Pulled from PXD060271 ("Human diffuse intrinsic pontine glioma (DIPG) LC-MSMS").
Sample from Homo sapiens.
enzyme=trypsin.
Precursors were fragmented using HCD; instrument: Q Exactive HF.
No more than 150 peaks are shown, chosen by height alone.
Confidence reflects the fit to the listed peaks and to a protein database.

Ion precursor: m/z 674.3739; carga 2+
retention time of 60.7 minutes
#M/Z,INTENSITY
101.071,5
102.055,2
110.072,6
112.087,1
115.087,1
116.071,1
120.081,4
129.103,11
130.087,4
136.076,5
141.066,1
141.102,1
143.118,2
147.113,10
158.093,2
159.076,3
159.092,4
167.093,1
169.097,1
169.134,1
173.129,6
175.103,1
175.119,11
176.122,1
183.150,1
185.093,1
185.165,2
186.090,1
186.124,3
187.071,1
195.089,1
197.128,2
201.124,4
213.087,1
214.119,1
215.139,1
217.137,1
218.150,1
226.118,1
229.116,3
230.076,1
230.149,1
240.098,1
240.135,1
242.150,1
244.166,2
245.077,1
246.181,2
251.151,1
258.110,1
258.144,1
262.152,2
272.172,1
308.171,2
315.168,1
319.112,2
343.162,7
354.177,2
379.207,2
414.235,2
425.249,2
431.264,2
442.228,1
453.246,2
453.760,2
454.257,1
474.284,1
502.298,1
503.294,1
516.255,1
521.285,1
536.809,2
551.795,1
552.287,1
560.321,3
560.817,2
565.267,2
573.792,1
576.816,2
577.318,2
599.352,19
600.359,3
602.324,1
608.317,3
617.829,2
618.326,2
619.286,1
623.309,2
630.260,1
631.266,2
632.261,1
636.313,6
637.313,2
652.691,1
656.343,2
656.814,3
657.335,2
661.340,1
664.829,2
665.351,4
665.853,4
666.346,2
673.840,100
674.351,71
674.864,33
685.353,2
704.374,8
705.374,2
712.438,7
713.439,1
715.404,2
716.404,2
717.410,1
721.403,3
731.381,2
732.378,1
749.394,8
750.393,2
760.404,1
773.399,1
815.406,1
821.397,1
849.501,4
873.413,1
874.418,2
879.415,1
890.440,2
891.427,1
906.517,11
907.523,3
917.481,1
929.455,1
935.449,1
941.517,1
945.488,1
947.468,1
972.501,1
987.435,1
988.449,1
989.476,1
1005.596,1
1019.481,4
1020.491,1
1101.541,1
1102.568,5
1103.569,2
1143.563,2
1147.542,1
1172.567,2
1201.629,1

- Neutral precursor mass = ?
  The value is 1346.733 Da, the product of (m/z − 1.00728) and 2.

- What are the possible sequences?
  - LDNVGHLPAGGAVK, 99%

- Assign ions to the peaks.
  110.072 is imm H; 129.103 is y1-18; 130.087 is y1-17; 141.102 is int PA-28; 147.113 is y1; 167.093 is int GH-28; 169.097 is int PA; 186.124 is int NV-28; 195.089 is int GH; 201.124 is a2; 214.119 is int NV; 226.118 is int PAG; 229.116 is b2; 230.076 is int DN; 246.181 is y2; 251.151 is int HL; 308.171 is int GHL; 315.168 is a3; 343.162 is b3; 354.177 is int PAGGA; 414.235 is y5-17; 425.249 is y9^2+; 431.264 is y5; 442.228 is b4; 453.246 is int PAGGAV; 453.760 is y10^2+; 454.257 is y10^2+ M+1; 502.298 is y6; 503.294 is y11^2+; 551.795 is b12^2+; 560.321 is y12^2+; 560.817 is y12^2+ M+1; 599.352 is y7; 600.359 is y7 M+1; 608.317 is a6; 617.829 is y13^2+; 618.326 is y13^2+ M+1; 619.286 is b6-17; 636.313 is b6; 637.313 is b6 M+1; 712.438 is y8; 713.439 is y8 M+1; 721.403 is a7; 731.381 is b7-18; 732.378 is b7-18 M+1; 749.394 is b7; 750.393 is b7 M+1; 849.501 is y9; 906.517 is y10; 907.523 is y10 M+1; 917.481 is b9; 1005.596 is y11; 1102.568 is b12; 1103.569 is b12 M+1; 1201.629 is b13

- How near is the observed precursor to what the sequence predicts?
  The computed m/z is 674.3726; the error is therefore +1.9 ppm.

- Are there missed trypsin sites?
  There are none.

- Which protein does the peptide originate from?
  Microtubule-associated protein 4 (MAP4, P27816), residues 1074 to 1087.

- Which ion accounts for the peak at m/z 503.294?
  Ion y11^2+ is the peak at m/z 503.294: the last 11 residues (VGHLPAGGAVK), charge 2+.